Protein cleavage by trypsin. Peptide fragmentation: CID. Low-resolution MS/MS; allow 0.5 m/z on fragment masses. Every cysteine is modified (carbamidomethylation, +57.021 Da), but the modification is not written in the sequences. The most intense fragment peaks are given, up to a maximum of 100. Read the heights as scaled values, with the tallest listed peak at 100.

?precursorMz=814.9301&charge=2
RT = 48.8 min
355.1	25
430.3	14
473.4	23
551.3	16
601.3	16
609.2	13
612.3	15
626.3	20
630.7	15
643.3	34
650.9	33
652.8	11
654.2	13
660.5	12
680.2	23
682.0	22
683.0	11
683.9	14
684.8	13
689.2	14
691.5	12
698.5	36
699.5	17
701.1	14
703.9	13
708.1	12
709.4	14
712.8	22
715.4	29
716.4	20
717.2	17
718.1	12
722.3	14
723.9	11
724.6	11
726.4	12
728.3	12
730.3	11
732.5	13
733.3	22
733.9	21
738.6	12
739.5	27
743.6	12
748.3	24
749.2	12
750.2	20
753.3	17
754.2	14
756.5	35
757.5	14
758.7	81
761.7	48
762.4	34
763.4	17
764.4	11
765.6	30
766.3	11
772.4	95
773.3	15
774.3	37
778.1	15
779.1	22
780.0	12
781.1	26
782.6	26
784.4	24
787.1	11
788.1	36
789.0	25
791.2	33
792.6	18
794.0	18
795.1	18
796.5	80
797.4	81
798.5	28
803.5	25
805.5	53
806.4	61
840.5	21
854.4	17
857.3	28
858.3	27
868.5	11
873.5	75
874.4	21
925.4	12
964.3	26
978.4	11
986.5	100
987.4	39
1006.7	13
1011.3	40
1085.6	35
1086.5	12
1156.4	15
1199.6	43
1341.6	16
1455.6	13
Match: MGQINVLTGNQGQIR
P(correct): 99%
Next best: none
Mods: none | Matched intensity: 26% | Backbone bonds with an ion: 8 of 14 | Neutral mass: 1627.846 Da | Stretches of unproven order: M1-I4, G12-R15
Peak annotations:
430.3: b4
473.4: y4
601.3: y5
626.3: b6-NH3
643.3: b6
715.4: y6
756.5: b7
757.5: b7 isotope
772.4: y7
773.3: y7 isotope
840.5: b8-NH3
873.5: y8
874.4: y8 isotope
986.5: y9
987.4: y9 isotope
1085.6: y10
1086.5: y10 isotope
1199.6: y11